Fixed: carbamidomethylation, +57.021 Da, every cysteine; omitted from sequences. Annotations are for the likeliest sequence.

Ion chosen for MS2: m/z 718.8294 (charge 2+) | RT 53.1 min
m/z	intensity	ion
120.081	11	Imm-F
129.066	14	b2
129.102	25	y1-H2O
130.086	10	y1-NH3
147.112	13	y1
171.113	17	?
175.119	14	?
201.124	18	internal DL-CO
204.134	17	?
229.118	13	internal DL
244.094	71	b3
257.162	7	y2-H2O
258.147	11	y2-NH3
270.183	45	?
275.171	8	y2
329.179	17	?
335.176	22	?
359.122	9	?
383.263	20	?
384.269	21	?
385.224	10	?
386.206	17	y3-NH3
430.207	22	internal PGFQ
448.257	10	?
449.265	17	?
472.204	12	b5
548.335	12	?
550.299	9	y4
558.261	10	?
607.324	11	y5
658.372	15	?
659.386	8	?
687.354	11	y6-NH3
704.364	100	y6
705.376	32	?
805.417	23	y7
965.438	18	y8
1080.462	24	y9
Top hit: AGDLDCTPGFQQK
ID confidence: 0.99
PTMs: only the fixed ones | Precursor mass error: +2.8 ppm | Backbone bonds with an ion: 10 of 12 | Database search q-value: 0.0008 | Protein match: Cadherin-13 (Cdh13, F1M7X3) | Residues: 52-64 | Protein's organism: Rattus norvegicus | Neutral mass: 1435.644 Da | Stretches of unproven order: A1-G2, F10-Q11

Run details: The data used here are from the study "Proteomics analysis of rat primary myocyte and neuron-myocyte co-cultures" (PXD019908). The sample under study is from Rattus norvegicus. The digest was prepared with trypsin. Source instrument: Q Exactive.